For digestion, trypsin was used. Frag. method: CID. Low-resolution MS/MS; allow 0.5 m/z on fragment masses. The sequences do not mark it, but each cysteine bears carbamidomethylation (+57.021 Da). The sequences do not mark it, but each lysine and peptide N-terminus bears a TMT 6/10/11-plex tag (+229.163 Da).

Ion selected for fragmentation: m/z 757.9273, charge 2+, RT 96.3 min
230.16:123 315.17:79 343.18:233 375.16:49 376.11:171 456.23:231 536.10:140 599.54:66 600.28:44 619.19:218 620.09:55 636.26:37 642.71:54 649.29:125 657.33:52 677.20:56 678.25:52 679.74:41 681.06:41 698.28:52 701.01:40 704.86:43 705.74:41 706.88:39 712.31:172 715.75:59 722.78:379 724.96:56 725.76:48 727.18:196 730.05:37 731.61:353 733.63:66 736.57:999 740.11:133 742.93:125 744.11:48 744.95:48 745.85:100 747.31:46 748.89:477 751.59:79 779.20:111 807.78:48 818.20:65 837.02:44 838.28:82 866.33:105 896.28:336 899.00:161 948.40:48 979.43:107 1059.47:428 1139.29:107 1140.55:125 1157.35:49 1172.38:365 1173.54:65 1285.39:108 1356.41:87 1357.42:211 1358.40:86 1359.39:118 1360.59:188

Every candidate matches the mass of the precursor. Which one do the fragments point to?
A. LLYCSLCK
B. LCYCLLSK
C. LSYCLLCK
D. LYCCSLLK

Answer: A

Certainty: very strong, 99%
Peak identities:
376.11,y1
536.10,y2
649.29,y3
736.57,y4
896.28,y5
1059.47,y6
1172.38,y7
343.18,b1
456.23,b2
619.19,b3
779.20,b4
866.33,b5
979.43,b6
1139.29,b7
315.17,a1
838.28,a5
748.89,precursor-18^2
620.09,b3 13C
1173.54,y7 13C